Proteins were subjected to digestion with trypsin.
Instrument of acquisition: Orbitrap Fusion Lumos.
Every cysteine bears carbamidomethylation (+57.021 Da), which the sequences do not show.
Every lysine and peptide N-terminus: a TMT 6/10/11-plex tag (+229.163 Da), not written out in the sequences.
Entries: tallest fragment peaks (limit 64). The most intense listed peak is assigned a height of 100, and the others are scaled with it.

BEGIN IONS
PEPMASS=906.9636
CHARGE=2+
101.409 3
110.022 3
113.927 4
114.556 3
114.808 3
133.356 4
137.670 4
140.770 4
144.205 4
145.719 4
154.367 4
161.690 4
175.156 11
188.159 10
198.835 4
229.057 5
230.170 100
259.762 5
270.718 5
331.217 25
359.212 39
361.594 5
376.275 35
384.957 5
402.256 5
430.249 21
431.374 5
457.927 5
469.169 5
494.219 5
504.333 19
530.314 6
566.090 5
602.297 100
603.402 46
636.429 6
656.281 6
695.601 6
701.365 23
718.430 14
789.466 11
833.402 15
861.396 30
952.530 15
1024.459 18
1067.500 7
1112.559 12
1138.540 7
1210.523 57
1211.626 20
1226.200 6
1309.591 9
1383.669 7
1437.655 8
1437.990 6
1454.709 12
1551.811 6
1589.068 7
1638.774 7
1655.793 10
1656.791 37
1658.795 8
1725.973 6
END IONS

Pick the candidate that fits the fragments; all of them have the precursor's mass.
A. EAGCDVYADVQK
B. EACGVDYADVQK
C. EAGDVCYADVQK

C, sequence EAGDVCYADVQK.

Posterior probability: 99%
Peak assignments:
m/z 602.297: b4+
m/z 230.170: cleaved tag
m/z 1210.523: b9+
m/z 603.402: y3+
m/z 359.212: b1+
m/z 376.275: y1+
m/z 861.396: b6+
m/z 331.217: a1+
m/z 701.365: b5+
m/z 430.249: b2+
m/z 1211.626: y8+
m/z 504.333: y2+
m/z 1024.459: b7+
m/z 833.402: a6+
m/z 952.530: y6+
m/z 718.430: y4+
m/z 1454.709: y11+
m/z 1112.559: y7+
m/z 789.466: y5+
m/z 1309.591: b10+
m/z 1437.655: b11+
m/z 1383.669: y10+
m/z 402.256: a2+